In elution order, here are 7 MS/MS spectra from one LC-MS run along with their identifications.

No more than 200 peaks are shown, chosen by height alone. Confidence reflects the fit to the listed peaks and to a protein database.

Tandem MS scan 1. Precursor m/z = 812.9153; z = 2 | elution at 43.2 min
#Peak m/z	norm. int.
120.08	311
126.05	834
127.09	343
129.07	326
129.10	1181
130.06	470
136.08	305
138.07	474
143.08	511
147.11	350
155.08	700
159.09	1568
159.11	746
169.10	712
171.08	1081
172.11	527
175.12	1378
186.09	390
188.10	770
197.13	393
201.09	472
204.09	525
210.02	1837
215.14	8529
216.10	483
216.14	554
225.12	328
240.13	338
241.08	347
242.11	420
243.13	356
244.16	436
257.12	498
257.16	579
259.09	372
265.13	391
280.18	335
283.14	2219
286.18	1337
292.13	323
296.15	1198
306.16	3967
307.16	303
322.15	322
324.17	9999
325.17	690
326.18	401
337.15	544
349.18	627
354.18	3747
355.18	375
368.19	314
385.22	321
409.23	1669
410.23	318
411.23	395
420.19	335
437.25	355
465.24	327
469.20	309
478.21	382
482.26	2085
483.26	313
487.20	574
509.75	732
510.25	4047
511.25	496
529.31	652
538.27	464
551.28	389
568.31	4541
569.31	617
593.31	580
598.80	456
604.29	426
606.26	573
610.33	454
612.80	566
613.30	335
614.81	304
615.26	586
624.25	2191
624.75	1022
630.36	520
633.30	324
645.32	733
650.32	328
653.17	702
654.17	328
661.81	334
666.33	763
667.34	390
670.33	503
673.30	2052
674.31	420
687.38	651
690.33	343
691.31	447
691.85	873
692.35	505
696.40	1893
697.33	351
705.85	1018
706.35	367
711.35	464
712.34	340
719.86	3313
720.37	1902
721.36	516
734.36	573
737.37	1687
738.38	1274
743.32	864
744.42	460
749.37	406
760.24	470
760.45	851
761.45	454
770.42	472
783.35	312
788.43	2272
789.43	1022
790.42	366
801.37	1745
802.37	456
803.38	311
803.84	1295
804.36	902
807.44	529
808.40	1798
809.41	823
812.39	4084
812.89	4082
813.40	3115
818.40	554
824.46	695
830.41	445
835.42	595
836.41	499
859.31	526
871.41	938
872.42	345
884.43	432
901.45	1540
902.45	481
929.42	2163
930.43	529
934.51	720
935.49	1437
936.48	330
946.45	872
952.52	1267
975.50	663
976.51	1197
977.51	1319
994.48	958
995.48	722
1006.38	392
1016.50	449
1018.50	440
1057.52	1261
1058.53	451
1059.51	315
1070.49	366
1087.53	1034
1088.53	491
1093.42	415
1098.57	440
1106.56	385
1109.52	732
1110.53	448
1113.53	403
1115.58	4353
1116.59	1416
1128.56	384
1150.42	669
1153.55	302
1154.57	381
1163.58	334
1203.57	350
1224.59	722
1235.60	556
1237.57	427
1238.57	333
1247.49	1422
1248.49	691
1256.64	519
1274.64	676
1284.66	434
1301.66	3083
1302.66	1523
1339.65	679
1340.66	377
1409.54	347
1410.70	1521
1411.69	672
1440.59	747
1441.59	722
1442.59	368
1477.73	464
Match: SVHWYQQKPGQAPV, high, 99%
Modifications: none; Protein match: Immunoglobulin lambda variable 3-21 (IGLV3-21, P80748)
Assigned peaks: 215.14 -> y2; 286.18 -> y3; 568.31 -> y6; 696.40 -> y7; 824.46 -> y8; 952.52 -> y9; 1115.58 -> y10; 1301.66 -> y11; 719.86 -> y12²⁺; 324.17 -> b3; 510.25 -> b4; 673.30 -> b5; 801.37 -> b6; 929.42 -> b7; 1057.52 -> b8; 1154.57 -> b9; 1339.65 -> b11; 670.33 -> b11²⁺; 705.85 -> b12²⁺; 197.13 -> y2-H2O; 551.28 -> y6-NH3; 807.44 -> y8-NH3; 935.49 -> y9-NH3; 1098.57 -> y10-NH3; 711.35 -> y12-NH3²⁺; 169.10 -> b2-H2O; 306.16 -> b3-H2O; 783.35 -> b6-H2O; 661.81 -> b11-NH3²⁺; 697.33 -> b12-NH3²⁺; 159.11 -> a2; 645.32 -> a5; 127.09 -> int(PG-CO); 155.08 -> int(PG); 186.09 -> int(GQ); 257.12 -> int(QQ); 257.16 -> int(QK); 283.14 -> int(PGQ); 292.13 -> int(YQ); 354.18 -> int(PGQA); 385.22 -> int(QQK); 411.23 -> int(QKPG); 420.19 -> int(YQQ); 478.21 -> int(WYQ); 487.20 -> int(HWY); 606.26 -> int(WYQQ); 136.08 -> imm Y; 159.09 -> imm W; 216.14 -> y2 iso1; 325.17 -> b3 iso1; 355.18 -> int(PGQA) iso1; 511.25 -> b4 iso1; 569.31 -> y6 iso1; 674.31 -> b5 iso1; 706.35 -> b12²⁺ iso1; 720.37 -> y12²⁺ iso1; 802.37 -> b6 iso1; 930.43 -> b7 iso1; 1058.53 -> b8 iso1; 1116.59 -> y10 iso1; 1302.66 -> y11 iso1; 1340.66 -> b11 iso1

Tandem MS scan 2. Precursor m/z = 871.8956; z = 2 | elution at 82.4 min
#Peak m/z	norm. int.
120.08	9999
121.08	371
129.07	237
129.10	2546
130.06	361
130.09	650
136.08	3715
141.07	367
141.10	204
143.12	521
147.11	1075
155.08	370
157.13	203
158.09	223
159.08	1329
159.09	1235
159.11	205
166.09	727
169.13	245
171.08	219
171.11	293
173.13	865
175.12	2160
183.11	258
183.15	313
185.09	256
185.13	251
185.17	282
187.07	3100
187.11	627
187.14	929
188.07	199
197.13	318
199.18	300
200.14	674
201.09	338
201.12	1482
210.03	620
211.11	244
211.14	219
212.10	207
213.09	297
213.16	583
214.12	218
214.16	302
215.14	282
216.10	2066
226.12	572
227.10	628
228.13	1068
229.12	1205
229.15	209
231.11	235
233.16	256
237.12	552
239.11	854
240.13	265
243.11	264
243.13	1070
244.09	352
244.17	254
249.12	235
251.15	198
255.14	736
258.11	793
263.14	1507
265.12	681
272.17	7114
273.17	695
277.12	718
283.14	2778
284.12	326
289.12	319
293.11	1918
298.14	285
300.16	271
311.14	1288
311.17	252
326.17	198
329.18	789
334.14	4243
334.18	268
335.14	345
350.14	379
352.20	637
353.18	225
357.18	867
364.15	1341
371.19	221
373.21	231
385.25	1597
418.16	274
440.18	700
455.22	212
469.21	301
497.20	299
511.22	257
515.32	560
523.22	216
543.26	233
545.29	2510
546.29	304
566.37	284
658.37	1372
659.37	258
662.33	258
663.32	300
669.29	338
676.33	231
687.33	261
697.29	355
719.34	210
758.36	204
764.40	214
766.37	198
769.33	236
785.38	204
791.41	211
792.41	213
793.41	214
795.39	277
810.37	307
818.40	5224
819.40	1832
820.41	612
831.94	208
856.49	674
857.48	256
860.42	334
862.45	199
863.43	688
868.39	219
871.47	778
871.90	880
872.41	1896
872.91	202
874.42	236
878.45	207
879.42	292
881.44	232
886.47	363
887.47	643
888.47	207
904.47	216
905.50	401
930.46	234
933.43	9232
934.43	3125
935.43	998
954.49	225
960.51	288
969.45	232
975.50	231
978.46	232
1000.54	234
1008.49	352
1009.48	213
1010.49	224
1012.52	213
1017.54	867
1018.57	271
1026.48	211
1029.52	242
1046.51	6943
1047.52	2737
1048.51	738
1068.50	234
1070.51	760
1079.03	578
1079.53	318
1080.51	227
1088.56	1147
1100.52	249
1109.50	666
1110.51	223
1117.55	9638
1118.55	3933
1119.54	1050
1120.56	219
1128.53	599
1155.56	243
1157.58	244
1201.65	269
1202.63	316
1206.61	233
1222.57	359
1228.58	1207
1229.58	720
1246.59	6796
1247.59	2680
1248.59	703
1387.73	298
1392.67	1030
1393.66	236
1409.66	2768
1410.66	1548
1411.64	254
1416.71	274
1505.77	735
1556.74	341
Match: GEFYEALDC[Carbamidomethyl]LC[Carbamidomethyl]IPR, high, 99%
Modifications: carbamidomethylation on C9 and carbamidomethylation on C11; Protein match: Alpha-1-acid glycoprotein 2 (ORM2, P19652)
Assigned peaks: 175.12 -> y1; 272.17 -> y2; 385.25 -> y3; 545.29 -> y4; 658.37 -> y5; 818.40 -> y6; 933.43 -> y7; 1046.51 -> y8; 1117.55 -> y9; 1246.59 -> y10; 1409.66 -> y11; 187.07 -> b2; 334.14 -> b3; 497.20 -> b4; 697.29 -> b6; 810.37 -> b7; 158.09 -> y1-NH3; 255.14 -> y2-NH3; 1100.52 -> y9-NH3; 1228.58 -> y10-H2O; 159.08 -> a2; 469.21 -> a4; 669.29 -> a6; 871.90 -> parent²⁺; 157.13 -> int(AL-CO); 183.15 -> int(IP-CO); 185.13 -> int(AL); 201.09 -> int(EA); 201.12 -> int(LD-CO); 211.14 -> int(IP); 229.12 -> int(LD); 249.12 -> int(EF-CO); 265.12 -> int(YE-CO); 277.12 -> int(EF); 283.14 -> int(FY-CO); 293.11 -> int(YE); 300.16 -> int(ALD); 311.14 -> int(FY); 364.15 -> int(YEA); 440.18 -> int(EFY); 511.22 -> int(FYEA); 120.08 -> imm F; 136.08 -> imm Y; 121.08 -> imm F iso1; 188.07 -> b2 iso1; 273.17 -> y2 iso1; 335.14 -> b3 iso1; 546.29 -> y4 iso1; 659.37 -> y5 iso1; 819.40 -> y6 iso1; 820.41 -> y6 iso2; 934.43 -> y7 iso1; 935.43 -> y7 iso2; 1047.52 -> y8 iso1; 1048.51 -> y8 iso2; 1118.55 -> y9 iso1; 1229.58 -> y10-H2O iso1; 1247.59 -> y10 iso1; 1248.59 -> y10 iso2; 1410.66 -> y11 iso1

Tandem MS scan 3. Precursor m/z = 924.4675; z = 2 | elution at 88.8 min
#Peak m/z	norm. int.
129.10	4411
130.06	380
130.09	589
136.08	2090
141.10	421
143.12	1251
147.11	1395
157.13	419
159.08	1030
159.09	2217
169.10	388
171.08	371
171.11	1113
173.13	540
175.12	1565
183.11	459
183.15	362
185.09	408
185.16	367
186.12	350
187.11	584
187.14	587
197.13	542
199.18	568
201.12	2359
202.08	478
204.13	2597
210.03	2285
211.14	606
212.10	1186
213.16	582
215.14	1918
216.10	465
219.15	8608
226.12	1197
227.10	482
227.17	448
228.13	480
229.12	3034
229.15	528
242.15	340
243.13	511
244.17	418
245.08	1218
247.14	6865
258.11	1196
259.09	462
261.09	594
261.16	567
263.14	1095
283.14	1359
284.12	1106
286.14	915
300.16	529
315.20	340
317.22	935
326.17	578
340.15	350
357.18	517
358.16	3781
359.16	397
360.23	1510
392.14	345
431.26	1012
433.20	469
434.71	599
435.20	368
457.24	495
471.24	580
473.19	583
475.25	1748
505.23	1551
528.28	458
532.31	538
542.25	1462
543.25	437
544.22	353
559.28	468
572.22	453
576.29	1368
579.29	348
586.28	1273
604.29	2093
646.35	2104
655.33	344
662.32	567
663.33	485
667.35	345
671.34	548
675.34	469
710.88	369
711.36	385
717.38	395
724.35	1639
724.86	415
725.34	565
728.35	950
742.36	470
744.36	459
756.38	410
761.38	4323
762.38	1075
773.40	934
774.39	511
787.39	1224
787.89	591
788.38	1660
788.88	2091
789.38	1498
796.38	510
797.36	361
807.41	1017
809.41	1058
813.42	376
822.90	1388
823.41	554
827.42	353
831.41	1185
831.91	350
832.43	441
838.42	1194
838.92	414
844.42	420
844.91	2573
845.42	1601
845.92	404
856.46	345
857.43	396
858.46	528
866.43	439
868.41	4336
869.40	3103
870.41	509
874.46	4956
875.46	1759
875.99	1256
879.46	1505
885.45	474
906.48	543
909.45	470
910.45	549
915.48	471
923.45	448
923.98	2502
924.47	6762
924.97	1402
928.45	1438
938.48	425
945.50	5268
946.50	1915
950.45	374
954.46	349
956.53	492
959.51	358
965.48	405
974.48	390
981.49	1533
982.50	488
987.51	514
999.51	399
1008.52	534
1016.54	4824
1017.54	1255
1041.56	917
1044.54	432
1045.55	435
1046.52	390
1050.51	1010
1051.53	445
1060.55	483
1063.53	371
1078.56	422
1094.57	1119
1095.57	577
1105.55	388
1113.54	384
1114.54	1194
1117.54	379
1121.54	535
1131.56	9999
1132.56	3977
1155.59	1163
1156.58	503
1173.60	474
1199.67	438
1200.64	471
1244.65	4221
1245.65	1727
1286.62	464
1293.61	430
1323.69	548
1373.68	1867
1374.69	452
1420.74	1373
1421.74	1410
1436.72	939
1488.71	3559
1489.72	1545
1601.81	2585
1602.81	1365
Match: FVLDEIDAALDNTNIGK, high, 99%
Modifications: none; Protein match: Structural maintenance of chromosomes protein 1A (SMC1A, Q14683)
Assigned peaks: 147.11 -> y1; 204.13 -> y2; 317.22 -> y3; 431.26 -> y4; 532.31 -> y5; 646.35 -> y6; 761.38 -> y7; 874.46 -> y8; 945.50 -> y9; 1016.54 -> y10; 1131.56 -> y11; 1244.65 -> y12; 1373.68 -> y13; 1488.71 -> y14; 1601.81 -> y15; 247.14 -> b2; 360.23 -> b3; 475.25 -> b4; 717.38 -> b6; 974.48 -> b9; 129.10 -> y1-H2O; 130.09 -> y1-NH3; 186.12 -> y2-H2O; 187.11 -> y2-NH3; 744.36 -> y7-NH3; 856.46 -> y8-H2O; 857.43 -> y8-NH3; 999.51 -> y10-NH3; 1114.54 -> y11-NH3; 586.28 -> b5-H2O; 219.15 -> a2; 924.47 -> parent²⁺; 143.12 -> int(IG-CO); 171.11 -> int(IG); 185.16 -> int(VL-CO); 201.12 -> int(LD-CO); 213.16 -> int(VL); 215.14 -> int(EI-CO); 216.10 -> int(NT); 228.13 -> int(NI); 229.12 -> int(LD); 243.13 -> int(EI); 245.08 -> int(DE); 258.11 -> int(DAA); 300.16 -> int(IDA); 340.15 -> int(LDE-H2O); 358.16 -> int(LDE); 471.24 -> int(LDEI); 473.19 -> int(DEID); 359.16 -> int(LDE) iso1; 762.38 -> y7 iso1; 875.46 -> y8 iso1; 924.97 -> parent²⁺ iso1; 946.50 -> y9 iso1; 1017.54 -> y10 iso1; 1132.56 -> y11 iso1; 1245.65 -> y12 iso1; 1374.69 -> y13 iso1; 1489.72 -> y14 iso1; 1602.81 -> y15 iso1

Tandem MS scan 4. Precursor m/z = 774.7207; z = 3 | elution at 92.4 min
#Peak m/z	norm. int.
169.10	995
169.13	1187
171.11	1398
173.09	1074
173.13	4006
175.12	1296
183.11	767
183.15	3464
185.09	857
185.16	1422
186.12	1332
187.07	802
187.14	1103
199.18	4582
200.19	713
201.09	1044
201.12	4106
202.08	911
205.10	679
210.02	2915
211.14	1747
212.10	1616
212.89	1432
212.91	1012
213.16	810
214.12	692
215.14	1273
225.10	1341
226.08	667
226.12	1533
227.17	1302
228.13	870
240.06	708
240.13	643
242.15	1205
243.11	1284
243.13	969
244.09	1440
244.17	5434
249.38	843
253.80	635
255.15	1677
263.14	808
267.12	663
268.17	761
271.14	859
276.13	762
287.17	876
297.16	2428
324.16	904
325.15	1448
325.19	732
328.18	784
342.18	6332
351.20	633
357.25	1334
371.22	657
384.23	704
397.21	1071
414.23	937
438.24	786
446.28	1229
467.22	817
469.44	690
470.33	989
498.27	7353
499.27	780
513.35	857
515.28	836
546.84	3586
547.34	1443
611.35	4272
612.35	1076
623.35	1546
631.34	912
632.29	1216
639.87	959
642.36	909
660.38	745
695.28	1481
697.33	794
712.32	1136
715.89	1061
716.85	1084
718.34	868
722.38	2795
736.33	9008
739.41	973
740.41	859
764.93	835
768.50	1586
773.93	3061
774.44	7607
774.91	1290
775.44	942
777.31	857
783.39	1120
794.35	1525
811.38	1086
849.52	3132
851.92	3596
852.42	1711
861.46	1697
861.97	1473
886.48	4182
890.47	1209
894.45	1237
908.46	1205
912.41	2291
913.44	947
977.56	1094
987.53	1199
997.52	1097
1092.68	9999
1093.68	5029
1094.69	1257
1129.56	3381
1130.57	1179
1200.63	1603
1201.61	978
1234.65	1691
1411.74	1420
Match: AENNPWVTPIADQFQLGVSHV, high, 99%
Modifications: none; Protein match: Ras suppressor protein 1 (RSU1, Q15404)
Assigned peaks: 255.15 -> y2; 342.18 -> y3; 498.27 -> y5; 611.35 -> y6; 739.41 -> y7; 886.48 -> y8; 1129.56 -> y10; 201.09 -> b2; 811.38 -> b7; 912.41 -> b8; 324.16 -> y3-H2O; 722.38 -> y7-NH3; 997.52 -> y9-NH3; 890.47 -> y16-NH3²⁺; 695.28 -> b6-NH3; 794.35 -> b7-NH3; 173.09 -> a2; 499.27 -> y5 iso1; 612.35 -> y6 iso1; 740.41 -> y7 iso1; 1130.57 -> y10 iso1

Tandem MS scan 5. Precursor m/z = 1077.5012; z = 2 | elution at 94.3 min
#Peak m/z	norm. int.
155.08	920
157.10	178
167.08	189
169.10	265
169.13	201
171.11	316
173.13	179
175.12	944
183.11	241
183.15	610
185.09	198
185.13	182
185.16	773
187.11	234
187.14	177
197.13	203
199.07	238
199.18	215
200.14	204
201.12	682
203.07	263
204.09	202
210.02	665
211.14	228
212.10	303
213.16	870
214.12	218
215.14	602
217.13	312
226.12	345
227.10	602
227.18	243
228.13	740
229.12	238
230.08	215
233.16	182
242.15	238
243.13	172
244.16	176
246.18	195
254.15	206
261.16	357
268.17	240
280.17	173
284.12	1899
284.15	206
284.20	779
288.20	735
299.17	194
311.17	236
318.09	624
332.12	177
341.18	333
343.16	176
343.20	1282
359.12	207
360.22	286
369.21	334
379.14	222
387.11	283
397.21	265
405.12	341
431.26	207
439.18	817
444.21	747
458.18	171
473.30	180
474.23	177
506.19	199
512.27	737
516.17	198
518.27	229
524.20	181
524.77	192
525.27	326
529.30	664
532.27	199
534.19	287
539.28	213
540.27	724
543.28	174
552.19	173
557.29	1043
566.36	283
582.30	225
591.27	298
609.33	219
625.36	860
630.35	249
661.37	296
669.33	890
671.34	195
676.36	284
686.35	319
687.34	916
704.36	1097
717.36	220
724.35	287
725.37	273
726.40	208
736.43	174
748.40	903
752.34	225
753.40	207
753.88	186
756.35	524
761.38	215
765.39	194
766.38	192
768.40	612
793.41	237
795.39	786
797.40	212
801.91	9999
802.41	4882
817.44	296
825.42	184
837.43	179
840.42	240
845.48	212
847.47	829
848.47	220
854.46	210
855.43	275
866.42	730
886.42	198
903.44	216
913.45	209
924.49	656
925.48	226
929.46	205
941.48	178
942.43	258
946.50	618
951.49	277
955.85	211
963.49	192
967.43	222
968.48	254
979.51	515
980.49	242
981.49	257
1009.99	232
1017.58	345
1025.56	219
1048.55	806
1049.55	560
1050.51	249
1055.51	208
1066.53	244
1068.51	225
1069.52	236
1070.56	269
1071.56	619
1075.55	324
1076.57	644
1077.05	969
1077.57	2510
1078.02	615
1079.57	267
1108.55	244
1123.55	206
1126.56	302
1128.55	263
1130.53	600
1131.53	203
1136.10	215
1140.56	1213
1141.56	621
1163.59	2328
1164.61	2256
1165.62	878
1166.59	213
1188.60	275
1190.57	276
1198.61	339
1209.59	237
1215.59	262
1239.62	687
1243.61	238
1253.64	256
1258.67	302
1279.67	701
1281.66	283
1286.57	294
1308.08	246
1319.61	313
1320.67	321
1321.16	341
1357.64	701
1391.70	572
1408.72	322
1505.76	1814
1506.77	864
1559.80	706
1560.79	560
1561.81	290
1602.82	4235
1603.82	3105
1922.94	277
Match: SDDSFPPEDFGIVSGMLNVK, high, 99%
Modifications: none; Protein match: Translocon-associated protein subunit beta (SSR2, P43308)
Assigned peaks: 246.18 -> y2; 360.22 -> y3; 473.30 -> y4; 661.37 -> y6; 748.40 -> y7; 847.47 -> y8; 1017.58 -> y10; 1279.67 -> y12; 1408.72 -> y13; 1505.76 -> y14; 1602.82 -> y15; 801.91 -> y15²⁺; 203.07 -> b2; 318.09 -> b3; 405.12 -> b4; 552.19 -> b5; 343.20 -> y3-NH3; 1391.70 -> y13-NH3; 793.41 -> y15-NH3²⁺; 387.11 -> b4-H2O; 534.19 -> b5-H2O; 524.20 -> a5; 1068.51 -> parent-H2O²⁺; 439.18 -> int(PPED); 802.41 -> y15²⁺ iso1; 848.47 -> y8 iso1; 1506.77 -> y14 iso1; 1603.82 -> y15 iso1

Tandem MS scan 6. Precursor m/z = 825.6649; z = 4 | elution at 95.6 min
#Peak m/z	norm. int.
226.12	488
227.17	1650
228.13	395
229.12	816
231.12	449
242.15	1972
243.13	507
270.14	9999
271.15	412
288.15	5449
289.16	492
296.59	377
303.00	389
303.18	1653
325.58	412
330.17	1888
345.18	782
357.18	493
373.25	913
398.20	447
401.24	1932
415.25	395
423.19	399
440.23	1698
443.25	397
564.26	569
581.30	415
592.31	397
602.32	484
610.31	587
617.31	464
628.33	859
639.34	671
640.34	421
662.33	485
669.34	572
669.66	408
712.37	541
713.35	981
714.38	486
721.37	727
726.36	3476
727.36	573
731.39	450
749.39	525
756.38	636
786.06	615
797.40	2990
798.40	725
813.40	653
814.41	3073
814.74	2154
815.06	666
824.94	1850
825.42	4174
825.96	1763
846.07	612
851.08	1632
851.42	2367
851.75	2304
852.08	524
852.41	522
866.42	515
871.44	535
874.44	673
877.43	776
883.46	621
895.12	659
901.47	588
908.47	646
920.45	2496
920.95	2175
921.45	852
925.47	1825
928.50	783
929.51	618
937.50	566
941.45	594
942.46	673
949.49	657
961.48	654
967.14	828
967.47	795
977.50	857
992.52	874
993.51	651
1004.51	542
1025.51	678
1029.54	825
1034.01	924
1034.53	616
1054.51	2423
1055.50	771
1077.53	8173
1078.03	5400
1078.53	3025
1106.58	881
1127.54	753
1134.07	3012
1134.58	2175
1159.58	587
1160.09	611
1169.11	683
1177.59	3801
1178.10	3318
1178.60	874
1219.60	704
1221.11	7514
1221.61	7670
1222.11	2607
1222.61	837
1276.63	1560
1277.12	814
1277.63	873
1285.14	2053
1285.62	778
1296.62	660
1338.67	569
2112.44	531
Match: SSLITDLQSSISNLSQAKEELEQASQAHGAR as its M+1 isotope, fairly high, 85%
Modifications: none; Protein match: Nuclear mitotic apparatus protein 1 (NUMA1, Q14980)
Assigned peaks: 303.18 -> y3; 440.23 -> y4; 639.34 -> y6; 726.36 -> y7; 797.40 -> y8; 925.47 -> y9; 1054.51 -> y10; 1296.62 -> y12; 713.35 -> y13²⁺; 920.45 -> y17²⁺; 1034.01 -> y19²⁺; 1077.53 -> y20²⁺; 1134.07 -> y21²⁺; 756.38 -> y21³⁺; 1177.59 -> y22²⁺; 1221.11 -> y23²⁺; 814.41 -> y23³⁺; 1285.14 -> y24²⁺; 1004.51 -> y28³⁺; 288.15 -> b3; 401.24 -> b4; 617.31 -> b6; 937.50 -> b18²⁺; 1025.51 -> y19-NH3²⁺; 1276.63 -> y24-NH3²⁺; 270.14 -> b3-H2O; 928.50 -> b18-H2O²⁺; 373.25 -> a4; 227.17 -> int(LI); 228.13 -> int(NL); 229.12 -> int(DL); 242.15 -> int(LQ); 243.13 -> int(EL); 330.17 -> int(ITD); 357.18 -> int(DLQ); 415.25 -> int(SLIT); 443.25 -> int(LITD); 271.15 -> b3-H2O iso1; 289.16 -> b3 iso1; 640.34 -> y6 iso1; 798.40 -> y8 iso1; 814.74 -> y23³⁺ iso1; 920.95 -> y17²⁺ iso1; 921.45 -> y17²⁺ iso2; 1055.50 -> y10 iso1; 1078.03 -> y20²⁺ iso1; 1078.53 -> y20²⁺ iso2; 1178.10 -> y22²⁺ iso1; 1178.60 -> y22²⁺ iso2; 1221.61 -> y23²⁺ iso1; 1222.11 -> y23²⁺ iso2; 1222.61 -> y23²⁺ iso3; 1277.12 -> y24-NH3²⁺ iso1; 1277.63 -> y24-NH3²⁺ iso2

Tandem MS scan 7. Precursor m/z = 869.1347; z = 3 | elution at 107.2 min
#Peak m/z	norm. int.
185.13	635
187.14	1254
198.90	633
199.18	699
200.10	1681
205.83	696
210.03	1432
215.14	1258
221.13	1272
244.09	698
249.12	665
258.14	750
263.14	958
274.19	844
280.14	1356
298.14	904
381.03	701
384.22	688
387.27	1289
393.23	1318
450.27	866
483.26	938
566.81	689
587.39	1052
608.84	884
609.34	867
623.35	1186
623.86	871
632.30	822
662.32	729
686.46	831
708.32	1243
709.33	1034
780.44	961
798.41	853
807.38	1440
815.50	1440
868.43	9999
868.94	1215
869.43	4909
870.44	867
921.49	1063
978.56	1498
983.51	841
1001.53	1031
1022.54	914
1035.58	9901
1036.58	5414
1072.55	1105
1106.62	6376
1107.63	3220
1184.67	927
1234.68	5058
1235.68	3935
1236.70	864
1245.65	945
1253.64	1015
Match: GATGQTGLTTLAQAVQAGYEVTVLVR as its M+1 isotope, fairly high, 90%
Modifications: none; Protein match: Flavin reductase (NADPH) (BLVRB, P30043)
Assigned peaks: 274.19 -> y2; 387.27 -> y3; 587.39 -> y5; 686.46 -> y6; 815.50 -> y7; 978.56 -> y8; 1035.58 -> y9; 1106.62 -> y10; 1234.68 -> y11; 1001.53 -> b11; 1072.55 -> b12; 608.84 -> y11-H2O²⁺; 983.51 -> b11-H2O; 1253.64 -> b14-H2O; 185.13 -> int(LA); 187.14 -> int(LT-CO); 200.10 -> int(AQ); 215.14 -> int(LT); 609.34 -> y11-H2O²⁺ iso1; 1036.58 -> y9 iso1; 1107.63 -> y10 iso1; 1235.68 -> y11 iso1

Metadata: The sample analysed here came from Homo sapiens. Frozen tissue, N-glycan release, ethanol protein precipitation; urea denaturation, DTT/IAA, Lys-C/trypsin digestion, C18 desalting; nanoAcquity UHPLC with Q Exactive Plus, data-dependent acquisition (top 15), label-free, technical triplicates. Recorded for this sample: material: lung tissue; clinical group: lung adenocarcinoma tumor; method: nanoLC-MS/MS, Q Exactive Plus, data-dependent, label-free. Fragmentation = HCD.